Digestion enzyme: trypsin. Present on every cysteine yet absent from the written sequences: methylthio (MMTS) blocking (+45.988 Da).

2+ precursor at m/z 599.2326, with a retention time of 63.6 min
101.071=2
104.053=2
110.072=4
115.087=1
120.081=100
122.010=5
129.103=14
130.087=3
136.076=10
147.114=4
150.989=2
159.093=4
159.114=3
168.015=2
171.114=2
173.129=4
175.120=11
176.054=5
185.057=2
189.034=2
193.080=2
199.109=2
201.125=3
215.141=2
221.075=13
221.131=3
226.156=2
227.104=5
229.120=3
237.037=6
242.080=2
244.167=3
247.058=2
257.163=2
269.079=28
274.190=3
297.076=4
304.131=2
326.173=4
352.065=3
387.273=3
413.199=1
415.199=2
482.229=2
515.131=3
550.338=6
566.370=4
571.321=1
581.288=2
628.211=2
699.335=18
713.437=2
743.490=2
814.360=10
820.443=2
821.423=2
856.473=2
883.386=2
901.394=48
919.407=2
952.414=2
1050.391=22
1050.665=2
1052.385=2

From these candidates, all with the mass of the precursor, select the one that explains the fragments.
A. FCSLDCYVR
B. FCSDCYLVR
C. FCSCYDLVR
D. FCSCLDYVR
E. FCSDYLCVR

B (FCSDCYLVR).

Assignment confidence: 0.99
Peaks accounted for: 120.081: imm F, 136.076: imm Y, 175.120: y1, 237.037: int CS, 257.163: y2-NH3, 269.079: a2, 274.190: y2, 297.076: b2, 352.065: int CSD, 387.273: y3, 515.131: int SDCY, 550.338: y4, 699.335: y5, 814.360: y6, 883.386: y7-H2O, 901.394: y7, 1050.391: y8